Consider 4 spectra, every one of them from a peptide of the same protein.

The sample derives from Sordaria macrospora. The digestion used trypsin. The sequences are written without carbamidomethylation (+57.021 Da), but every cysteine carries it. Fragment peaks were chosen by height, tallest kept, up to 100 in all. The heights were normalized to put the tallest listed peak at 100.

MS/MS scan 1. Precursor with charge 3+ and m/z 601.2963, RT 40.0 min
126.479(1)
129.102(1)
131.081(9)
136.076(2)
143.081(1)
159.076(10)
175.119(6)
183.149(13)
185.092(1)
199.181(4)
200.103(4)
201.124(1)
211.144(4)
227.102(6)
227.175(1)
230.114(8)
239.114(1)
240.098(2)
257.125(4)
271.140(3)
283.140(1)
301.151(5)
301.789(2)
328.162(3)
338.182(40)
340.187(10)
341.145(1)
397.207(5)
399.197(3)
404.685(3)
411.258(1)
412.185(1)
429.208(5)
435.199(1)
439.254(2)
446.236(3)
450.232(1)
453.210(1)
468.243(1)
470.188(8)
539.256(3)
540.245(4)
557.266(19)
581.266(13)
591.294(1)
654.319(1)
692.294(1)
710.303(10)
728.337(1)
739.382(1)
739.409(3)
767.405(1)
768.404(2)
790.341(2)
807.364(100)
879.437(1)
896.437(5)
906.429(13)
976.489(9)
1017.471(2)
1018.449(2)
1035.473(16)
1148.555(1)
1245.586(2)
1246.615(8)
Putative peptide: SAAAQQPIEVPEQDYR
Confidence: 0.99
Interpreted peaks: 175.12 = y(1) +R, 338.18 = y(2) +Y, 453.21 = y(3) +D, 581.27 = y(4) +Q, 710.30 = y(5) +E, 807.36 = y(6) +P, 906.43 = y(7) +V, 1035.47 = y(8) +E, 1148.56 = y(9) +I, 159.08 = b(2) +SA, 230.11 = b(3) +A, 301.15 = b(4) +A, 429.21 = b(5) +Q, 557.27 = b(6) +Q, 654.32 = b(7) +P, 767.41 = b(8) +I, 896.44 = b(9) +E, 435.20 = y(3)-H2O, 692.29 = y(5)-H2O, 790.34 = y(6)-NH3, 1017.47 = y(8)-H2O, 1018.45 = y(8)-NH3, 283.14 = b(4)-H2O, 412.19 = b(5)-NH3, 539.26 = b(6)-H2O, 540.25 = b(6)-NH3, 131.08 = a(2), 739.41 = a(8), 143.08 = int AA, 183.15 = int PI-CO, 200.10 = int AQ, 211.14 = int PI, 227.10 = int PE, 257.13 = int QQ, 271.14 = int AAQ, 328.16 = int AQQ, 340.19 = int PIE, 399.20 = int AAQQ, 439.25 = int PIEV, 468.24 = int QPIE, 470.19 = int PEQD, 136.08 = imm(Y)

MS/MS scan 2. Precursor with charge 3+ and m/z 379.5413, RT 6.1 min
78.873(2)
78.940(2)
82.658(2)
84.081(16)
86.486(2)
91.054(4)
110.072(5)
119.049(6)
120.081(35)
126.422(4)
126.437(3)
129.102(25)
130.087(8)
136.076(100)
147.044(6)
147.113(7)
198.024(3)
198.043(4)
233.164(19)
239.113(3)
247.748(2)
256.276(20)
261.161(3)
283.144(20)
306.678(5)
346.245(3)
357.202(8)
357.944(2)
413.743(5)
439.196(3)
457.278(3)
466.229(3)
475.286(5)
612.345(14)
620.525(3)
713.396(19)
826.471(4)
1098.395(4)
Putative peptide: YFLTHEAKK
Confidence: 0.99
Interpreted peaks: 147.11 = y(1) +K, 346.25 = y(3) +AK, 475.29 = y(4) +E, 612.35 = y(5) +H, 306.68 = y(5)++, 713.40 = y(6) +T, 357.20 = y(6)++, 826.47 = y(7) +L, 413.74 = y(7)++, 129.10 = y(1)-H2O, 130.09 = y(1)-NH3, 457.28 = y(4)-H2O, 283.14 = a(2), 233.16 = int FL-CO, 239.11 = int TH, 261.16 = int FL, 439.20 = int THEA, 84.08 = imm(K-NH3), 110.07 = imm(H), 120.08 = imm(F), 136.08 = imm(Y)

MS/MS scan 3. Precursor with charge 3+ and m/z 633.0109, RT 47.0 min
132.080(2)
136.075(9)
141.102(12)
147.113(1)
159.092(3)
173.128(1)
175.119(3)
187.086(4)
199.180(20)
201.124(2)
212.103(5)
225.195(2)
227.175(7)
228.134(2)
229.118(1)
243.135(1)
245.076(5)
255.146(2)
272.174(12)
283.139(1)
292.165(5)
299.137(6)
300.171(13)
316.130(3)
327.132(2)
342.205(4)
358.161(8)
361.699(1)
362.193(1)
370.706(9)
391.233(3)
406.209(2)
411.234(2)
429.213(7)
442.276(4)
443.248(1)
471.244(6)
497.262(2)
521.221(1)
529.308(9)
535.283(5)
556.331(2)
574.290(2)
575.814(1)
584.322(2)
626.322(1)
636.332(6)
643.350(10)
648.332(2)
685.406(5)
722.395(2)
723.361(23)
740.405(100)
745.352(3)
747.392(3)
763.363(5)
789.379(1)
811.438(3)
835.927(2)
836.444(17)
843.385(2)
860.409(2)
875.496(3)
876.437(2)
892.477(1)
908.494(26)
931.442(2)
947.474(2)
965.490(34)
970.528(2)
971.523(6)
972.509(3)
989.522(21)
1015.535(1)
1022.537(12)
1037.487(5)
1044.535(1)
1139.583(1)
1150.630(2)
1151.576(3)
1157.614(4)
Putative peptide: LLDEIYKNPAPNSVAPR
Confidence: 0.99
Interpreted peaks: 175.12 = y(1) +R, 272.17 = y(2) +P, 442.28 = y(4) +VA, 529.31 = y(5) +S, 643.35 = y(6) +N, 740.41 = y(7) +P, 370.71 = y(7)++, 811.44 = y(8) +A, 908.49 = y(9) +P, 1022.54 = y(10) +N, 1150.63 = y(11) +K, 575.81 = y(11)++, 835.93 = y(15)++, 892.48 = y(16)++ +L, 227.18 = b(2) +LL, 342.21 = b(3) +D, 471.24 = b(4) +E, 584.32 = b(5) +I, 747.39 = b(6) +Y, 875.50 = b(7) +K, 989.52 = b(8) +N, 1157.61 = b(10) +PA, 255.15 = y(2)-NH3, 626.32 = y(6)-NH3, 722.40 = y(7)-H2O, 361.70 = y(7)-H2O++, 362.19 = y(7)-NH3++, 971.52 = b(8)-H2O, 972.51 = b(8)-NH3, 535.28 = b(9)-NH3++, 199.18 = a(2), 443.25 = a(4), 556.33 = a(5), 201.12 = int LD-CO, 212.10 = int NP, 229.12 = int LD, 243.14 = int EI, 245.08 = int DE, 283.14 = int NPA, 292.17 = int YK, 358.16 = int LDE, 406.21 = int YKN, 411.23 = int KNPA, 521.22 = int DEIY, 136.08 = imm(Y)

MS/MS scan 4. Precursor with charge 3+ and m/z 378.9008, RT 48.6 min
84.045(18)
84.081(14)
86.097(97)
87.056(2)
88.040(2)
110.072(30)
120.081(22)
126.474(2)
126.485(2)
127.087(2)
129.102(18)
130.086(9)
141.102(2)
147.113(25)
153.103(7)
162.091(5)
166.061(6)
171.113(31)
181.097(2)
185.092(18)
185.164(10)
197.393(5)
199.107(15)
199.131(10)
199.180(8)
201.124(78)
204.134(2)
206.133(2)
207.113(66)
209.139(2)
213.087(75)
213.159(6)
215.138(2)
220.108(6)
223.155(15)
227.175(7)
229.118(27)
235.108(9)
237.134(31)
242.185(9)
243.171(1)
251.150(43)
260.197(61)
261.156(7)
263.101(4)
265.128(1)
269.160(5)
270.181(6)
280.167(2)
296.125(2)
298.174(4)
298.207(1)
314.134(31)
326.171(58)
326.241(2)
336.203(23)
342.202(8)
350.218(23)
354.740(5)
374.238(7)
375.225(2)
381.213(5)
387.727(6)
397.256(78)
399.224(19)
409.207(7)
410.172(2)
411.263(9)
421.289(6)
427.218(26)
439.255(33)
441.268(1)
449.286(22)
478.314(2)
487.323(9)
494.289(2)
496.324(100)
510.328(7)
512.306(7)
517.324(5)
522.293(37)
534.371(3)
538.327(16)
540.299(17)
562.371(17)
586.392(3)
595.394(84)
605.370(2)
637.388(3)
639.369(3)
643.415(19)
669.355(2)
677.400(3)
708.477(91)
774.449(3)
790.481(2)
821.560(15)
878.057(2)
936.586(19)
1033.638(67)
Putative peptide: TPDILVVHLK
Confidence: 0.99
Interpreted peaks: 147.11 = y(1) +K, 260.20 = y(2) +L, 397.26 = y(3) +H, 199.13 = y(3)++, 496.32 = y(4) +V, 595.39 = y(5) +V, 708.48 = y(6) +L, 354.74 = y(6)++, 821.56 = y(7) +I, 936.59 = y(8) +D, 1033.64 = y(9) +P, 517.32 = y(9)++, 199.11 = b(2) +TP, 314.13 = b(3) +D, 427.22 = b(4) +I, 540.30 = b(5) +L, 639.37 = b(6) +V, 129.10 = y(1)-H2O, 130.09 = y(1)-NH3, 242.19 = y(2)-H2O, 243.17 = y(2)-NH3, 478.31 = y(4)-H2O, 181.10 = b(2)-H2O, 296.13 = b(3)-H2O, 409.21 = b(4)-H2O, 522.29 = b(5)-H2O, 171.11 = a(2), 399.22 = a(4), 512.31 = a(5), 185.09 = int PD-CO, 185.16 = int LV-CO, 199.18 = int IL-CO, 201.12 = int DI-CO, 209.14 = int VH-CO, 213.09 = int PD, 213.16 = int LV, 223.16 = int HL-CO, 227.18 = int IL, 229.12 = int DI, 237.13 = int VH, 251.15 = int HL, 326.17 = int PDI, 326.24 = int ILV, 336.20 = int VVH, 342.20 = int DIL, 350.22 = int VHL, 439.26 = int PDIL, 441.27 = int DILV, 449.29 = int LVVH, 538.33 = int PDILV, 637.39 = int PDILVV, 84.08 = imm(K-NH3), 86.10 = imm(L/I), 88.04 = imm(D), 110.07 = imm(H)

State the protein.
ubiquitinyl hydrolase 1 (SMACR_01914, A0A8S8ZT38).

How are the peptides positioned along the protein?
YFLTHEAKK (168-176), LLDEIYKNPAPNSVAPR (197-213), SAAAQQPIEVPEQDYR (730-745), TPDILVVHLK (847-856).

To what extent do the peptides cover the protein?
Of the 1215 residues in the protein, the peptides cover 52, or 4%.